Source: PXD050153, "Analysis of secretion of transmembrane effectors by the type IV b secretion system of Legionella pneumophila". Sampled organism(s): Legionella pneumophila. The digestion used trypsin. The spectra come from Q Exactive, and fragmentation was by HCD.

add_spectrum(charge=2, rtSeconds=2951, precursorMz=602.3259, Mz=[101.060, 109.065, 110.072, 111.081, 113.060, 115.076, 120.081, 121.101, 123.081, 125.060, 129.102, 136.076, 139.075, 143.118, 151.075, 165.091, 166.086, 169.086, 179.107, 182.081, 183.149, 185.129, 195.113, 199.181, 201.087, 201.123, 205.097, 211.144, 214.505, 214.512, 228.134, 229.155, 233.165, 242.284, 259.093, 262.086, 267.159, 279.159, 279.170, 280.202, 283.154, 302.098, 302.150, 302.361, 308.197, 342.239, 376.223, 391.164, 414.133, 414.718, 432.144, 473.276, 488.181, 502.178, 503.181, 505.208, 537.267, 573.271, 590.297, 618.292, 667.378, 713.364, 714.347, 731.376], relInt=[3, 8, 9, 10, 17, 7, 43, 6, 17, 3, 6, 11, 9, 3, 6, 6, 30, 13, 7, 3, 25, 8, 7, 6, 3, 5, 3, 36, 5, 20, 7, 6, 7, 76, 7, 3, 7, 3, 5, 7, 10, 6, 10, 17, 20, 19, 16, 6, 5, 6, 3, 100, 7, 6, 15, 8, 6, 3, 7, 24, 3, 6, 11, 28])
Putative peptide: INM[Oxidation]SGVIPPIF (99%)
PTMs: oxidation on M3
Molecular formula: C56H90N12O15S
Theoretical neutral mass: 1202.6369 Da
Precursor mass error: +0.3 ppm
Explained intensity: 38%
Bond coverage: 6 of 10
From protein: Protein translocase subunit SecY (secY, A0A2S6FBB3)
Residues: 266-276
Neutral mass: 1202.637 Da
Termini: one end was not made by the enzyme
Order not fixed by the main ion series: I1-N2, M3-V6
Marked peaks: 120.081 imm. F; 166.086 y1; 228.134 b2; 279.170 y2; 308.197 IPP internal; 376.223 y3; 391.164 M[Oxidation]SGV internal; 473.276 y4; 590.297 a6; 618.292 b6; 667.378 b7-CH4SO; 713.364 b7-H2O; 714.347 b7-NH3; 731.376 b7